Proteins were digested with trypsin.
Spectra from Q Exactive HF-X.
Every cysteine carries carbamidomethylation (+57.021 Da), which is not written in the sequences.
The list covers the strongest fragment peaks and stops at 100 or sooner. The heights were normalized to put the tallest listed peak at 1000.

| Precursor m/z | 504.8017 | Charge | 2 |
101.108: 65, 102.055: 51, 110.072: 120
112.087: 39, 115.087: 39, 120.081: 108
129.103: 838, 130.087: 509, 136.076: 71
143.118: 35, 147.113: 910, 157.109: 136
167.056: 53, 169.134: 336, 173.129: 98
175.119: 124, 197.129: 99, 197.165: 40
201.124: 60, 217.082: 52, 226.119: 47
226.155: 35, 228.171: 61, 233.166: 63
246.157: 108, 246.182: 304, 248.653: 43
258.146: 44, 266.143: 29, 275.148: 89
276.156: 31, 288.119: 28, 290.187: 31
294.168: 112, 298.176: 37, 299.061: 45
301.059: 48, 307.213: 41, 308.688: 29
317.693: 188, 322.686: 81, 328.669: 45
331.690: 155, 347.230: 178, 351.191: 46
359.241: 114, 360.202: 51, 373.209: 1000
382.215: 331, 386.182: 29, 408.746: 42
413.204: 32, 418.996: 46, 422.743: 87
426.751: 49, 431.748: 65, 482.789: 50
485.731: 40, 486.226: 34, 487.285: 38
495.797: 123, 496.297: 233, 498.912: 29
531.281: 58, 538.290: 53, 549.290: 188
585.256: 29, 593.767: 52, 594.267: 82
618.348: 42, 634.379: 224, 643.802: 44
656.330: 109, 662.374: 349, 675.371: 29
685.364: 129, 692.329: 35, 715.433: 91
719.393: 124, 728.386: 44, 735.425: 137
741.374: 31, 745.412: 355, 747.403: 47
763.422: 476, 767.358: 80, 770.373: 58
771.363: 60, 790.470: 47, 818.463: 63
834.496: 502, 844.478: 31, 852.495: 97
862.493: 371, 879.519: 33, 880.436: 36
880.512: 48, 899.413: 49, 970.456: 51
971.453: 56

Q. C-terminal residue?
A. Lysine (K).

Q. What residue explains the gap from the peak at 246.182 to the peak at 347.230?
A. Spacing 101.048 -> threonine (T), residue mass 101.048.

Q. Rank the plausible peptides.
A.
1) RHGPTITVK - very strong, 99%

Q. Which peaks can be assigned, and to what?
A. 147.113 (y_1) | 246.182 (y_2) | 347.230 (y_3) | 715.433 (y_7) | 852.495 (y_8) | 426.751 (y_8(2+)) | 294.168 (b_2) | 351.191 (b_3) | 549.290 (b_5) | 275.148 (b_5(2+)) | 662.374 (b_6) | 331.690 (b_6(2+)) | 763.422 (b_7) | 382.215 (b_7(2+)) | 862.493 (b_8) | 431.748 (b_8(2+)) | 129.103 (y_1-H2O) | 130.087 (y_1-NH3) | 228.171 (y_2-H2O) | 276.156 (b_2-H2O) | 531.281 (b_5-H2O) | 266.143 (b_5-H2O(2+)) | 322.686 (b_6-H2O(2+)) | 745.412 (b_7-H2O) | 373.209 (b_7-H2O(2+)) | 844.478 (b_8-H2O) | 422.743 (b_8-H2O(2+)) | 634.379 (a_6) | 735.425 (a_7) | 834.496 (a_8) | 495.797 (prec-H2O(2+)) | 173.129 (internal-TV-CO) | 201.124 (internal-TV) | 101.108 (K immonium) | 110.072 (H immonium) | 112.087 (R-NH3 immonium)
Probably mixed in: KPVTDAENCHLAR, charge 3, m/z 504.25; its peaks: 175.119 (y_1) | 226.155 (b_2) | 246.157 (y_2) | 359.241 (y_3) | 496.297 (y_4) | 656.330 (y_5) | 741.374 (b_7) | 770.373 (y_6) | 899.413 (y_7) | 970.456 (y_8)